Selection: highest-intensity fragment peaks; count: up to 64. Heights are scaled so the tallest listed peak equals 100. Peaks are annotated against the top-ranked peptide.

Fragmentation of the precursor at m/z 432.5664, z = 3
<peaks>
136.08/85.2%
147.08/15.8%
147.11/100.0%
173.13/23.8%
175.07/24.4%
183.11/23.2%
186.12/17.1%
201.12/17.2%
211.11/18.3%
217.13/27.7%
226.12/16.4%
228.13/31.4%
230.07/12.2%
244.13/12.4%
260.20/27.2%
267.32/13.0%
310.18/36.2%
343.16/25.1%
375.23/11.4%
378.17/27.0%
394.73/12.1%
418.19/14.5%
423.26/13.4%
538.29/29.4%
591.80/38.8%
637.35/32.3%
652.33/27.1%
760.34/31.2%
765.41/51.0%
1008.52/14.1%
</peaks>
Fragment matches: y1 = 147.11, y2 = 310.18, y3 = 423.26, y4 = 538.29, y5 = 652.33, y6 = 765.41, y10²⁺ = 591.80, b2 = 201.12, y2-NH3²⁺ = 147.08, b2-H2O = 183.11, a2 = 173.13, int. SS = 175.07, int. LN = 228.13, int. ND = 230.07, int. DK = 244.13, int. LND = 343.16, imm Y = 136.08
Best candidate: ISSDKLNDLYK (99%)
Mods: none | Chemical formula: C57H94N14O20 | Calculated mass: 1294.6769 Da | Mass error: +0.4 ppm | Matched intensity: 68% | Bonds covered: 8 of 10 | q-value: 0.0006 | Residues whose order the peaks leave open: S3-K5

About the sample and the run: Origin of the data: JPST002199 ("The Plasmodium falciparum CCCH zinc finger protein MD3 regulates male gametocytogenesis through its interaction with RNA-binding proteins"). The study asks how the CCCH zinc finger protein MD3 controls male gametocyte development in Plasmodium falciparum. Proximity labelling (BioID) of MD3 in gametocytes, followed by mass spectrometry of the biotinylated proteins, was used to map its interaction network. Sample details: organism: Plasmodium falciparum. Enzymatic digestion was performed using trypsin. The data were collected using HCD fragmentation.